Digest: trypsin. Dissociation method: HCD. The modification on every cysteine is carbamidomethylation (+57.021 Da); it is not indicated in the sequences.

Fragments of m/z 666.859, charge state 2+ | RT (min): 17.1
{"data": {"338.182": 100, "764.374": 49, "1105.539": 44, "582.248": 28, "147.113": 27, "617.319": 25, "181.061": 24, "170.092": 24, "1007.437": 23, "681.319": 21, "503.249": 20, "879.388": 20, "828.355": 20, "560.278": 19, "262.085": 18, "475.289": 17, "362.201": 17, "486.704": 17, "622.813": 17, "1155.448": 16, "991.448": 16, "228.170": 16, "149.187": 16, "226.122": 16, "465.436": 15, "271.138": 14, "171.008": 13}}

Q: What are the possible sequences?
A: {"VKNNISSDINTK": "high, 99%"}

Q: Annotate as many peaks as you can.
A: 147.113 is y1 +K, 362.201 is y3 +NT, 475.289 is y4 +I, 764.374 is y7 +SSD, 1105.539 is y10 +NNI, 617.319 is y11^2 +K, 228.170 is b2 +VK

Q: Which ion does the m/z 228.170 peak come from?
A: m/z 228.170 is b2: the first 2 residues (VK), charge 1+.

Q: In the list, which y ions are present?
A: y1, y3, y4, y7, y10 and y11.

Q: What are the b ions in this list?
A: b2.

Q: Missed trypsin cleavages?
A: The missed-cleavage count is 1, with no cut after K2.